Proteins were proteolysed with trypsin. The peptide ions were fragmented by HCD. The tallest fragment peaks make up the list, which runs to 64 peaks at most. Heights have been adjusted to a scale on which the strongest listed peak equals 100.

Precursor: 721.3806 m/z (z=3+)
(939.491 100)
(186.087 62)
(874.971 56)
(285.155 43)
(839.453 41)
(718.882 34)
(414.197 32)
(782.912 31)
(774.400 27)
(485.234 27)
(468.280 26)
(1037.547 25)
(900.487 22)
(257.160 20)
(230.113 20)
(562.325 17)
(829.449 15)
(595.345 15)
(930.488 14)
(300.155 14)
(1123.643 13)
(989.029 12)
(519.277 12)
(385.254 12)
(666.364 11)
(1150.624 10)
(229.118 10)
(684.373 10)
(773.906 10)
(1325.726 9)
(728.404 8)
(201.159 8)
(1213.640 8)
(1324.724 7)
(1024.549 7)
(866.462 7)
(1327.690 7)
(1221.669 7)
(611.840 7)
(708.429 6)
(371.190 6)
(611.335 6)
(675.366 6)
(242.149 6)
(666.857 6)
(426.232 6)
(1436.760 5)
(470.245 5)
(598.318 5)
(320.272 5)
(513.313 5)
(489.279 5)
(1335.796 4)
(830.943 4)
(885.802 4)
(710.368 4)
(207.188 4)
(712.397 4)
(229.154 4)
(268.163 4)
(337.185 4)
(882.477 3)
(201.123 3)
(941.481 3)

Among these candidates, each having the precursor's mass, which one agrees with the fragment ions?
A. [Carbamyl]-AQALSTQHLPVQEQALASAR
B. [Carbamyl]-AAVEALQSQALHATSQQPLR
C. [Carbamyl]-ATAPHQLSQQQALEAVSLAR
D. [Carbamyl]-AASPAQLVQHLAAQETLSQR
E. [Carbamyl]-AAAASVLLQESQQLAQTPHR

The answer is [Carbamyl]-AAVEALQSQALHATSQQPLR, option B. Matches (b and y ions) = 1 for A, 25 for B, 1 for C, 4 for D and 3 for E.

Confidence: 99%
What each peak is: y17(2+) 939.491 | b2 186.087 | y16(2+) 874.971 | b3 285.155 | y15(2+) 839.453 | y13(2+) 718.882 | b4 414.197 | y14(2+) 782.912 | y14-NH3(2+) 774.400 | b5 485.234 | y9 1037.547 | y8 900.487 | y4(2+) 257.160 | y7 829.449 | y17-H2O(2+) 930.488 | int(AVE) 300.155 | y18(2+) 989.029 | y9(2+) 519.277 | y3 385.254 | y12-H2O(2+) 666.364 | y10 1150.624 | int(VE) 229.118 | y14-H2O(2+) 773.906 | y6 728.404 | y19(2+) 1024.549 | y16-NH3(2+) 866.462 | y11 1221.669 | y11(2+) isotope 611.840 | int(AVEA) 371.190 | y11(2+) 611.335 | y12(2+) 675.366 | int(LQ) 242.149 | y12-NH3(2+) 666.857 | y13 1436.760 | b6 598.318 | y4 513.313 | y15-NH3(2+) 830.943 | y13-NH3(2+) 710.368 | y8-H2O 882.477 | int(VE-CO) 201.123